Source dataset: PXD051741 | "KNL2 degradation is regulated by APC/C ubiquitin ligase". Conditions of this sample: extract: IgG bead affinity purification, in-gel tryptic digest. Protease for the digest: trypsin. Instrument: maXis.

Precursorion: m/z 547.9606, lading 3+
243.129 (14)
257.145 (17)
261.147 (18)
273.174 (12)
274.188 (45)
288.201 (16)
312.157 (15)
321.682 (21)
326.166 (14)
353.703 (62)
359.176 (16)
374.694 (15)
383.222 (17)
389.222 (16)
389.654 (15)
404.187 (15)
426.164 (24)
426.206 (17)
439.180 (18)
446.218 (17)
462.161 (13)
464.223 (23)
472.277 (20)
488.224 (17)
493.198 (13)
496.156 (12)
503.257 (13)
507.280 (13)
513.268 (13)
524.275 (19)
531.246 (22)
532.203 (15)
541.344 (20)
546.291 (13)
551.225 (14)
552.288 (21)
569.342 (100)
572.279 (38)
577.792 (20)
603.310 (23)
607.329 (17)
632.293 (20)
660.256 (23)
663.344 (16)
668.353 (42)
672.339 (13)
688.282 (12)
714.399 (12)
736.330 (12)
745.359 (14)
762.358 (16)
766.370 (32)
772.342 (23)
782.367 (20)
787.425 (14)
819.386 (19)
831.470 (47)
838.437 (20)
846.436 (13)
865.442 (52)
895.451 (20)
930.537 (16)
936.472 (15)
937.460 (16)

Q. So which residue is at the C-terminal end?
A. R, that is, arginine.

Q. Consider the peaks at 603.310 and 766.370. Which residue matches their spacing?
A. Gap of 163.060 observed, consistent with residue mass 163.063 for tyrosine (Y).

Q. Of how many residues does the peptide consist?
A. It has 14 residues.

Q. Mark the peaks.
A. [(274.188, "y2+ +VR"), (603.310, "y5+ +DVD"), (766.370, "y6+ +Y"), (865.442, "y7+ +V"), (936.472, "y8+ +A"), (569.342, "b5+"), (353.703, "b6++ +H"), (389.222, "b7++ +A"), (541.344, "a5+")]

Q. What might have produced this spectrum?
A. {"RLIGEHAVYDVDVR": "99%"}

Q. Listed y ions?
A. y2, y5, y6, y7 and y8.

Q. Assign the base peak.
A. The identity of the m/z 569.342 peak is b5+: the first 5 residues (RLIGE), charge 1+.

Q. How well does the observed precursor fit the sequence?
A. Taking 547.9618 as the calculated m/z, the error equals -2.1 ppm.

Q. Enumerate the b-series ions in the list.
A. b5, b6 and b7.